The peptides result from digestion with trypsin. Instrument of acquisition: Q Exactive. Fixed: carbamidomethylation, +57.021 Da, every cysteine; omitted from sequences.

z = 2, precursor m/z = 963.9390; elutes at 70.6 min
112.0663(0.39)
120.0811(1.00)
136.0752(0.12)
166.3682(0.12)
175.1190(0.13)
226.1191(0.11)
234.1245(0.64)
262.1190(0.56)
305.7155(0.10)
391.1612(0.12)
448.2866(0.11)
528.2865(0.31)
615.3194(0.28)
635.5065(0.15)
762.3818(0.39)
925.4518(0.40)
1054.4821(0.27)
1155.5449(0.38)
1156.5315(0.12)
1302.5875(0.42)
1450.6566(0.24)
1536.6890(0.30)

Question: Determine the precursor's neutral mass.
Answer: M = (m/z − 1.00728) × 2 = 1925.863 Da.

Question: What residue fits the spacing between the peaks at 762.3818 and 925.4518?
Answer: The two peaks differ by 163.0700; this matches tyrosine (Y), residue mass 163.0633.

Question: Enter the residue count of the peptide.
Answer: Number of residues: 15.

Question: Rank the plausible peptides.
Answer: NFESFFTEYFSPQQR, very high, 99%

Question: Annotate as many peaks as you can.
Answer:
ion	m/z
y1+	175.12
y4+	528.29
y5+	615.32
y6+	762.38
y7+	925.45
y8+	1054.48
y9+	1155.54
y10+	1302.59
y12+	1536.69
b2+	262.12
b3+	391.16
a2+	234.12
int. PQ	226.12
F immonium	120.08
Y immonium	136.08

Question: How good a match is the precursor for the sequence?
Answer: The deviation from the calculated m/z of 963.9365 is +2.6 ppm.

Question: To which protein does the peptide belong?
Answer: Uncharacterized protein (TPE_1948, S5ZP78, Treponema pedis), residues 218 to 232.

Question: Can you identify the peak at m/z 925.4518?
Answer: m/z 925.4518 = y7+; the last 7 residues (YFSPQQR), charge 1+.